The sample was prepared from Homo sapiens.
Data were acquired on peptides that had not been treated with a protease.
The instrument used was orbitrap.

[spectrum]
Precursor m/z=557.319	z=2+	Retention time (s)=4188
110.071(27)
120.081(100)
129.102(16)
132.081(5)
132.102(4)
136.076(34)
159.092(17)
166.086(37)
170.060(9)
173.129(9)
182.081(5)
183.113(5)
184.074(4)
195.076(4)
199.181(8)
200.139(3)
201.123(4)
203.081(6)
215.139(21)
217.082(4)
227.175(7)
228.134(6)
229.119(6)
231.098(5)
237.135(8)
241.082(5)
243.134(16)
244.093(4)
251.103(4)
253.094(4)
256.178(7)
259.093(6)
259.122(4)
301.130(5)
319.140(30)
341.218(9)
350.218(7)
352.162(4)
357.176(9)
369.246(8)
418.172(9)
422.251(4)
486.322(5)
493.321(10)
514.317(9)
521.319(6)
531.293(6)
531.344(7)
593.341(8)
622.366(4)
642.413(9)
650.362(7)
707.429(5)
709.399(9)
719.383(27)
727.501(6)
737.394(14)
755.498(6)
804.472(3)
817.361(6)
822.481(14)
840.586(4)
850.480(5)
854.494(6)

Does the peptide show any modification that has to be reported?
No modification to report.

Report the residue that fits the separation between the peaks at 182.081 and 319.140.
The distance between the peaks is 137.059, which fits the residue mass of histidine (H), 137.059.

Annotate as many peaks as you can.
- y1, 182.081
- y2, 319.140
- y4, 531.293
- b2, 243.134
- b3, 357.176
- y2-H2O, 301.130
- a2, 215.139
- internal-NLL, 341.218
- internal-LVH, 350.218
- imm H, 110.071
- imm Y, 136.076

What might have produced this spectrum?
LENLLLVHY
Estimated confidence: high